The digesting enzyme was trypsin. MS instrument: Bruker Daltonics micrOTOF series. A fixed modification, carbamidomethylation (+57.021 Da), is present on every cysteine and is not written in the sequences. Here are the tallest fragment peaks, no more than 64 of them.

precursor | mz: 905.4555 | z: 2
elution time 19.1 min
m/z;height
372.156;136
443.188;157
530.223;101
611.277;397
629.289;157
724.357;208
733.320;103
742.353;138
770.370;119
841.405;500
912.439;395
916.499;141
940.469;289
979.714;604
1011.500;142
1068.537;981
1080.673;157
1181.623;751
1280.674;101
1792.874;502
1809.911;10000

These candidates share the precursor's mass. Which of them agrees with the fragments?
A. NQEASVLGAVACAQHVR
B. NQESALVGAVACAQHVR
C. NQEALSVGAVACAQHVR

Answer: A
b and y ions that find a matching peak: 11 for A, 8 for B and 7 for C.

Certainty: firm
Assigned peaks: 372.156 -> b3+ | 443.188 -> b4+ | 530.223 -> b5+ | 611.277 -> b6-H2O+ | 629.289 -> b6+ | 724.357 -> b7-H2O+ | 770.370 -> y6+ | 841.405 -> y7+ | 940.469 -> y8+ | 1011.500 -> y9+ | 1068.537 -> y10+ | 1181.623 -> y11+ | 1280.674 -> y12+